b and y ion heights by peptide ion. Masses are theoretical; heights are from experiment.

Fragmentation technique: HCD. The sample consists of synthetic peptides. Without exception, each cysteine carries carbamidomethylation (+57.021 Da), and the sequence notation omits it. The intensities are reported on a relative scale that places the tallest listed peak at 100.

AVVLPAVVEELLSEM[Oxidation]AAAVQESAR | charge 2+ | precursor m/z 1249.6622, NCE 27
171.113	17	b2
175.119	19	y1
270.181	92	b3
333.188	14	y3
383.265	24	b4
462.231	25	y4
480.318	15	b5
551.355	16	b6
590.289	69	y5
650.424	40	b7
689.358	36	y6
760.395	58	y7
831.432	28	y8
878.535	15	b9
902.469	24	y9
1007.577	32	b10
1049.504	39	y10
1058.533	18	y20^2+
1115.075	15	y21^2+
1120.661	38	b11
1178.547	30	y11
1233.745	16	b12
1265.579	100	y12
1378.663	61	y13
1491.747	20	y14
1620.790	14	y15

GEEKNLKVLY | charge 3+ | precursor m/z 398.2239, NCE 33
182.081	100	y1
187.071	41	b2
295.165	12	y2
316.114	5	b3
394.234	2	y3
400.219	3	b7^2+
444.209	9	b4
449.753	17	b8^2+
506.295	6	b9^2+
522.329	10	y4
558.252	22	b5
635.413	3	y5
671.336	33	b6
749.456	1	y6
799.431	9	b7
898.499	3	b8

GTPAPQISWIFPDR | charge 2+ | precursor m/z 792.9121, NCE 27
159.076	2	b2
175.119	3	y1
256.129	8	b3
290.146	1	y2
327.166	13	b4
387.199	15	y3
424.219	1	b5
534.267	16	y4
552.278	1	b6
581.306	1	y9^2+
629.833	100	y10^2+
647.351	10	y5
665.351	6	y11^2+
665.362	6	b7
713.878	65	y12^2+
752.394	1	b8
764.401	2	y13^2+
833.430	8	y6
920.462	23	y7
938.473	1	b9
1033.547	13	y8
1051.557	1	b10
1161.605	3	y9
1198.625	1	b11
1258.658	51	y10
1329.695	5	y11
1410.705	1	b13
1426.748	4	y12

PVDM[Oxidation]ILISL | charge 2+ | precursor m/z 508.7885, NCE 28
132.102	49	y1
219.134	100	y2
459.191	18	b4
572.275	54	b5
685.359	96	b6
798.443	23	b7

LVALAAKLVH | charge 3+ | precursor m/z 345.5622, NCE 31
156.077	100	y1
213.160	15	b2
248.666	4	y4^2+
255.145	39	y2
284.197	16	b3
319.703	45	y6^2+
368.229	24	y3
376.245	40	y7^2+
397.281	1	b4
411.763	26	y8^2+
461.298	3	y9^2+
468.318	1	b5
496.324	19	y4
539.355	1	b6
567.361	31	y5
638.398	53	y6
667.450	7	b7
751.482	9	y7
822.520	4	y8

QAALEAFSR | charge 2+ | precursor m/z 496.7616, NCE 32
175.119	10	y1
200.103	17	b2
262.151	10	y2
271.140	12	b3
305.153	1	y5^2+
361.695	2	y6^2+
384.224	1	b4
409.219	21	y3
480.257	83	y4
513.267	1	b5
609.299	100	y5
722.383	42	y6
793.420	80	y7
818.404	1	b8
864.457	15	y8

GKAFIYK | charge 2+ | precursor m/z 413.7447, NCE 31
147.113	50	y1
186.124	43	b2
257.161	12	b3
310.176	69	y2
385.234	14	y6^2+
404.229	8	b4
423.260	18	y3
517.313	11	b5
570.329	24	y4
641.366	100	y5
680.377	4	b6

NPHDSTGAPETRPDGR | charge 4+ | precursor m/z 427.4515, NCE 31
175.119	3	y1
232.140	44	y2
232.598	1	b4^2+
309.826	45	y8^3+
349.162	1	b3
351.188	34	y6^2+
415.709	23	y7^2+
444.220	7	y4
464.236	100	y8^2+
499.234	2	y14^3+
499.754	6	y9^2+
528.265	19	y10^2+
551.221	4	b5
622.305	1	y12^2+
679.818	3	y13^2+
709.290	12	b7
780.327	3	b8

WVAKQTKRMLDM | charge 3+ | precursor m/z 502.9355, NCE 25
150.058	11	y1
265.085	4	y2
286.155	11	b2
357.192	1	b3
397.207	1	y6^2+
447.730	1	y7^2+
485.287	1	b4
499.798	1	b8^2+
511.760	3	y8^2+
565.319	1	b9^2+
575.807	5	y9^2+
611.326	100	y10^2+
613.346	3	b5
621.861	5	b10^2+
660.860	44	y11^2+
665.311	2	y5
679.374	20	b11^2+
793.406	1	y6
894.454	1	y7
1022.512	1	y8

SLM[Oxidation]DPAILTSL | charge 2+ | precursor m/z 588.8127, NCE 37
132.102	66	y1
201.123	40	b2
219.134	100	y2
320.182	13	y3
348.159	12	b3
463.186	24	b4
631.276	55	b6
744.360	49	b7

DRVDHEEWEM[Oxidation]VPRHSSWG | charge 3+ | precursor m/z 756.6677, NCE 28
262.119	27	y2
376.670	16	b6^2+
413.701	18	y7^2+
441.191	58	b7^2+
486.231	34	b4
534.231	25	b8^2+
536.753	8	y9^2+
573.242	7	y5
598.752	66	b9^2+
623.290	10	b5
672.270	85	b10^2+
694.314	16	y11^2+
721.804	22	b11^2+
752.332	20	b6
826.395	100	y7
881.375	32	b7
891.886	10	y14^2+
916.910	9	b14^2+
925.464	20	y8
1003.942	32	b16^2+
1072.499	18	y9

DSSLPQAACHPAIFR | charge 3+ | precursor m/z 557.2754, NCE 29
175.119	2	y1
203.066	4	b2
290.098	6	b3
302.184	2	y5^2+
322.187	2	y2
370.714	1	y6^2+
403.182	2	b4
435.271	1	y3
450.729	1	y7^2+
486.248	2	y8^2+
500.235	1	b5
506.309	1	y4
521.766	8	y9^2+
585.795	5	y10^2+
603.361	12	y5
634.322	100	y11^2+
690.864	4	y12^2+
734.380	4	y13^2+
740.420	4	y6
770.368	1	b8
900.451	4	y7
971.488	4	y8
1042.525	8	y9
1170.584	1	y10
1267.636	1	y11